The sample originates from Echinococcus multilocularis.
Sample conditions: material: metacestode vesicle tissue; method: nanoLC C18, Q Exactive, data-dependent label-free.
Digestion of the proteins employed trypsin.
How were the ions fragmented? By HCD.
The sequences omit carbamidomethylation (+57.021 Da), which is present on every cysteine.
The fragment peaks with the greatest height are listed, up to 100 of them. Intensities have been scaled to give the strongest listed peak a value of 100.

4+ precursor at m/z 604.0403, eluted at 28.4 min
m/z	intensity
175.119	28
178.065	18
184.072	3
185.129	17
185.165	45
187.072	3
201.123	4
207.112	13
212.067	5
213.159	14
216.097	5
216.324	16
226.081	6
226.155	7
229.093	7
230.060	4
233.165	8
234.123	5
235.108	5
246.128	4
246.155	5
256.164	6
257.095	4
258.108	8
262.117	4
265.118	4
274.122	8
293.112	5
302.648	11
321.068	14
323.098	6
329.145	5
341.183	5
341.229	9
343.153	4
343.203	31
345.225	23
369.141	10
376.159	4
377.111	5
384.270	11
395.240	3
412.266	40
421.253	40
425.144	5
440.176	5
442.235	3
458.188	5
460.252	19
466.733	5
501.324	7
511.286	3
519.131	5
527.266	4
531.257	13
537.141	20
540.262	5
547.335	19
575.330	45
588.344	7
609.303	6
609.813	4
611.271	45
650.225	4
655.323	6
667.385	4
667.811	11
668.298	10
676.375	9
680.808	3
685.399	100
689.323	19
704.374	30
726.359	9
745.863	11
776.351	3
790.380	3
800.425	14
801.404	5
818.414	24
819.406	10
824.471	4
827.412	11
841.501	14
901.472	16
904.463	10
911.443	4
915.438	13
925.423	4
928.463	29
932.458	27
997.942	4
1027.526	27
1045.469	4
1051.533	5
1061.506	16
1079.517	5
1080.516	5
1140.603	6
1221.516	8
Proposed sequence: RLAAYENNFICCTDPKDVAR
Confidence in the match: almost certain
Modified residues: only the fixed ones
Molecular formula: C102H161N31O33S2
Theoretical neutral mass: 2412.1314 Da
Precursor error: +0.3 ppm
Share of listed intensity explained: 61%
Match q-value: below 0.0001
Measured neutral mass: 2412.132 Da
Order not fixed by the main ion series: R1-A3
Matched peaks: y1 175.119, y2 246.155, y3 345.225, y4 460.252, y5 588.344, y6 685.399, y6^2 343.203, y7 800.425, y8 901.472, y9 1061.506, y9^2 531.257, y10^2 611.271, y11^2 667.811, b3 341.229, b4 412.266, b5 575.330, b6 704.374, b7 818.414, b8 932.458, b8^2 466.733, b9 1079.517, b9^2 540.262, y6-H2O 667.385, b4-NH3 395.240, b8-NH3 915.438, a4 384.270, a5 547.335, a6 676.375, a8 904.463, a9 1051.533, internal LA 185.129, internal AY-CO 207.112, internal PK 226.155, internal NN 229.093, internal NF-CO 234.123, internal AY 235.108, internal IC-CO 246.128, internal LAA 256.164, internal NF 262.117, internal YE-CO 265.118, internal IC 274.122, internal YE 293.112, internal CC 321.068, internal DPK 341.183, internal NNF 376.159, internal CTD 377.111, internal PKDVA 511.286, internal CCTD 537.141, b9 iso1 1080.516
Further peaks fit a co-eluting peptide: VIEAADAIVTTAQSHQR [z=3] - b2 213.159, y4 527.266, y5 655.323, y6 726.359, y7 827.412, y8 928.463, y9 1027.526